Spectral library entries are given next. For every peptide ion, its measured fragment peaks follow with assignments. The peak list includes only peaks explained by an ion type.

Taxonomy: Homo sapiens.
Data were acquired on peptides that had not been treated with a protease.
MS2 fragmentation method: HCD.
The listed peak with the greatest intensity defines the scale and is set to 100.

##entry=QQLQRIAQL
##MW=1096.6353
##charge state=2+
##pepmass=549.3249
132.101 / 7 <y1>
239.114 / 10 <b2-H2O>
240.098 / 22 <b2-NH3>
242.150 / 18 <y2-H2O>
243.133 / 12 <y2-NH3>
257.125 / 9 <b2>
260.160 / 6 <y2>
353.184 / 7 <b3-NH3>
411.239 / 6 <b7-NH3^2>
474.773 / 19 <b8-H2O^2>
475.269 / 14 <b8-NH3^2>
483.778 / 12 <b8^2>
540.320 / 100 <prec-H2O^2>
583.360 / 6 <y5-NH3>
600.379 / 14 <y5>
637.343 / 17 <b5-NH3>
711.416 / 11 <y6-NH3>
728.442 / 25 <y6>
750.427 / 12 <b6-NH3>
821.462 / 31 <b7-NH3>
838.498 / 12 <b7>
841.524 / 48 <y7>
949.521 / 14 <b8-NH3>
END
Conf.: almost certain

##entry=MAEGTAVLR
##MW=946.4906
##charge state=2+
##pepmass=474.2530
155.081 / 4 <int. TA-H2O>
173.092 / 8 <int. TA>
175.090 / 71 <a2>
175.117 / 19 <y1>
201.087 / 7 <int. AE>
203.085 / 36 <b2>
271.177 / 6 <y2-NH3>
288.203 / 11 <y2>
332.128 / 4 <b3>
387.271 / 11 <y3>
458.309 / 14 <y4>
559.357 / 13 <y5>
598.367 / 4 <y6-H2O>
616.378 / 70 <y6>
727.408 / 14 <y7-H2O>
745.421 / 100 <y7>
798.446 / 6 <y8-H2O>
816.459 / 75 <y8>
END
Conf.: almost certain

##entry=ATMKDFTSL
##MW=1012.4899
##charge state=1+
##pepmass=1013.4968
173.094 / 12 <b2>
432.234 / 17 <b4>
529.243 / 50 <b5-H2O>
547.255 / 100 <b5>
694.322 / 60 <b6>
710.374 / 35 <y6>
777.362 / 23 <b7-H2O>
795.382 / 36 <b7>
841.410 / 29 <y7>
END
Conf.: almost certain

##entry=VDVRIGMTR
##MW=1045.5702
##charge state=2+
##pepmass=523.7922
175.119 / 4 <y1>
187.109 / 1 <a2>
215.103 / 1 <b2>
259.141 / 1 <y2-NH3>
408.237 / 2 <y7-NH3^2>
416.745 / 100 <y7^2>
464.229 / 3 <y4>
515.278 / 1 <prec-NH3^2>
577.313 / 5 <y5>
716.386 / 2 <y6-NH3>
771.421 / 1 <b7>
815.455 / 2 <y7-NH3>
872.467 / 1 <b8>
930.482 / 4 <y8-NH3>
END
Conf.: almost certain

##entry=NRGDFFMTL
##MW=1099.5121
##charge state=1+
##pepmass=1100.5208
120.081 / 8 <imm F>
233.150 / 5 <y2>
271.151 / 29 <b2>
320.124 / 9 <int. GDF>
328.172 / 5 <b3>
346.181 / 8 <y3-H2O>
380.162 / 5 <int. FMT>
426.173 / 45 <b4-NH3>
443.200 / 100 <b4>
573.242 / 28 <b5-NH3>
590.270 / 13 <b5>
720.311 / 20 <b6-NH3>
737.331 / 12 <b6>
840.378 / 16 <a7>
851.353 / 9 <b7-NH3>
868.378 / 11 <b7>
951.412 / 5 <b8-H2O>
952.389 / 7 <b8-NH3>
969.440 / 18 <b8>
1082.505 / 12 <prec-H2O>
1083.491 / 91 <prec-NH3>
END
Conf.: almost certain